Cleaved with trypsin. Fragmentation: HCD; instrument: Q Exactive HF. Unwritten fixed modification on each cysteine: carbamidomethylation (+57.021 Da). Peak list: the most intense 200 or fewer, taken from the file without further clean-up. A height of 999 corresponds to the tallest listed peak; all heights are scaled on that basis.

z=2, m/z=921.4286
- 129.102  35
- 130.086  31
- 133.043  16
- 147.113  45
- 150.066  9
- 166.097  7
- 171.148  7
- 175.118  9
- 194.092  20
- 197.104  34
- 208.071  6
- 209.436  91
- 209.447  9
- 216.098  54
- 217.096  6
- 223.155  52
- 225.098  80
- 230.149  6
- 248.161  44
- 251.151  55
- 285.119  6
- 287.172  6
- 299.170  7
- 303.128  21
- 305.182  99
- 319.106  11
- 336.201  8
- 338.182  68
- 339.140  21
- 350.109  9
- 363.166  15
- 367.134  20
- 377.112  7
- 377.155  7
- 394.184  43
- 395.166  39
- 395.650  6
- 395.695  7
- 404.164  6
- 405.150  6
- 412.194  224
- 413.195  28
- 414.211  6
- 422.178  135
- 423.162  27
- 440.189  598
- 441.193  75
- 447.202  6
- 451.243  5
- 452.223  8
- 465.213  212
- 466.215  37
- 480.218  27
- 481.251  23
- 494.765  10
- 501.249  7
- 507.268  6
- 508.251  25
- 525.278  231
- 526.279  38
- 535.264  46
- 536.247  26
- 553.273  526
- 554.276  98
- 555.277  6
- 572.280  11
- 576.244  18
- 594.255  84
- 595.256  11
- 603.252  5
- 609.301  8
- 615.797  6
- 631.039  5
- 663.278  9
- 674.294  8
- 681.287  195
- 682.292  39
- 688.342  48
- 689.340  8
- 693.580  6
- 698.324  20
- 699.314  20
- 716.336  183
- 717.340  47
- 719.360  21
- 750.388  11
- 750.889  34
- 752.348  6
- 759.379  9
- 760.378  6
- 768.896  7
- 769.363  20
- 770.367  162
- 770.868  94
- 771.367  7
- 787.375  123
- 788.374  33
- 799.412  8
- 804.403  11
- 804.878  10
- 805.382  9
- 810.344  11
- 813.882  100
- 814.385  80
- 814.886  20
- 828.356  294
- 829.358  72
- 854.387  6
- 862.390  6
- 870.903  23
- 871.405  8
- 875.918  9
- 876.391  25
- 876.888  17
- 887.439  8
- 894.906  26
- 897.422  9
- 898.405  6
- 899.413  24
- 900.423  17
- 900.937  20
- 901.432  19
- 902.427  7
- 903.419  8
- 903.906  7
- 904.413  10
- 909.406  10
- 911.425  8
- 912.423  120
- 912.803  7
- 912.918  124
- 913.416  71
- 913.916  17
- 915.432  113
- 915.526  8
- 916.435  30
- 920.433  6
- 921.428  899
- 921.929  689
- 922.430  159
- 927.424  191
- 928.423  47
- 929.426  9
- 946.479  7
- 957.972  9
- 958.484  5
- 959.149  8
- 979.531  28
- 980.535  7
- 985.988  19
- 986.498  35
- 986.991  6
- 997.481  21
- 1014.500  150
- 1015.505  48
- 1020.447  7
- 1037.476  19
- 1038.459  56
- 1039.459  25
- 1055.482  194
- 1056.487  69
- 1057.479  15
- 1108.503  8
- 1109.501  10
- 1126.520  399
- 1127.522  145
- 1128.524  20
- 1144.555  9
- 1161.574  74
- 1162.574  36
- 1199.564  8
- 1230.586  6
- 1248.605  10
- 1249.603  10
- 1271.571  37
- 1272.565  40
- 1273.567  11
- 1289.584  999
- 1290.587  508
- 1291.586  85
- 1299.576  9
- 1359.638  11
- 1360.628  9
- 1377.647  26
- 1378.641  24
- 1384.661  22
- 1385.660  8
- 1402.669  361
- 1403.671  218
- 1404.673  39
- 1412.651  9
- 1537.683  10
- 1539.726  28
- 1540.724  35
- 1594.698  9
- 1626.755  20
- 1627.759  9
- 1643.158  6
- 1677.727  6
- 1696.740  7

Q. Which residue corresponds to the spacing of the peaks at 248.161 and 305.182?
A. Observed difference: 57.021. Matching residue: glycine (G). Residue mass: 57.021.

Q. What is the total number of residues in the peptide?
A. 16 residues long.

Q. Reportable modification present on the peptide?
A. The answer is no.

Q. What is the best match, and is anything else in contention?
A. TNSHIYAQVFSECGTK (confidence 0.99)

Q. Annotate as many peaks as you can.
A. {"147.113": "y1", "248.161": "y2", "305.182": "y3", "465.213": "y4", "594.255": "y5", "681.287": "y6", "828.356": "y7", "927.424": "y8", "1055.482": "y9", "1126.520": "y10", "1289.584": "y11", "1402.669": "y12", "1539.726": "y13", "770.367": "y13++", "1626.755": "y14", "813.882": "y14++", "870.903": "y15++", "216.098": "b2", "303.128": "b3", "440.189": "b4", "553.273": "b5", "716.336": "b6", "787.375": "b7", "915.432": "b8", "1014.500": "b9", "1161.574": "b10", "1248.605": "b11", "1377.647": "b12", "1537.683": "b13", "1594.698": "b14", "129.102": "y1-H2O", "130.086": "y1-NH3", "230.149": "y2-H2O", "287.172": "y3-H2O", "447.202": "y4-H2O", "576.244": "y5-H2O", "663.278": "y6-H2O", "810.344": "y7-H2O", "909.406": "y8-H2O", "1037.476": "y9-H2O", "1038.459": "y9-NH3", "1108.503": "y10-H2O", "1109.501": "y10-NH3", "1271.571": "y11-H2O", "1272.565": "y11-NH3", "1384.661": "y12-H2O", "804.878": "y14-H2O++", "862.390": "y15-NH3++", "285.119": "b3-H2O", "422.178": "b4-H2O", "423.162": "b4-NH3", "535.264": "b5-H2O", "536.247": "b5-NH3", "698.324": "b6-H2O", "699.314": "b6-NH3", "769.363": "b7-H2O", "897.422": "b8-H2O", "898.405": "b8-NH3", "997.481": "b9-NH3", "572.280": "b10-H2O++", "1230.586": "b11-H2O", "615.797": "b11-H2O++", "1359.638": "b12-H2O", "1677.727": "b15-H2O", "412.194": "a4", "525.278": "a5", "688.342": "a6", "759.379": "a7", "887.439": "a8", "912.423": "parent-H2O++", "921.428": "parent++", "197.104": "internal SH-CO", "223.155": "internal HI-CO", "225.098": "internal SH", "251.151": "internal HI", "299.170": "internal AQV", "319.106": "internal CGT", "338.182": "internal SHI", "339.140": "internal NSH", "363.166": "internal YAQ", "377.112": "internal SEC", "414.211": "internal HIY", "452.223": "internal NSHI", "501.249": "internal SHIY", "133.043": "imm. C(cam)", "413.195": "a4 isotope", "441.193": "b4 isotope", "466.215": "y4 isotope", "526.279": "a5 isotope", "554.276": "b5 isotope", "555.277": "b5 2nd isotope", "595.256": "y5 isotope", "682.292": "y6 isotope", "689.340": "a6 isotope", "717.340": "b6 isotope", "760.378": "a7 isotope", "770.868": "y13++ isotope", "771.367": "y13++ 2nd isotope", "788.374": "b7 isotope", "805.382": "y14-H2O++ isotope", "814.385": "y14++ isotope", "814.886": "y14++ 2nd isotope", "829.358": "y7 isotope", "871.405": "y15++ isotope", "912.918": "parent-H2O++ isotope", "913.416": "parent-H2O++ 2nd isotope", "913.916": "parent-H2O++ 3rd isotope", "916.435": "b8 isotope", "921.929": "parent++ isotope", "922.430": "parent++ 2nd isotope", "928.423": "y8 isotope", "929.426": "y8 2nd isotope", "1015.505": "b9 isotope", "1039.459": "y9-NH3 isotope", "1056.487": "y9 isotope", "1127.522": "y10 isotope", "1128.524": "y10 2nd isotope", "1162.574": "b10 isotope", "1249.603": "b11 isotope", "1273.567": "y11-NH3 isotope", "1290.587": "y11 isotope", "1291.586": "y11 2nd isotope", "1378.641": "b12 isotope", "1385.660": "y12-H2O isotope", "1403.671": "y12 isotope", "1404.673": "y12 2nd isotope", "1540.724": "y13 isotope", "1627.759": "y14 isotope"}

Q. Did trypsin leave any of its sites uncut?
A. No.

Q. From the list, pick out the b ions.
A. b2, b3, b4, b5, b6, b7, b8, b9, b10, b11, b12, b13 and b14.

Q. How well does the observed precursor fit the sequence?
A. Theoretical m/z = 921.4280, thus error = +0.7 ppm.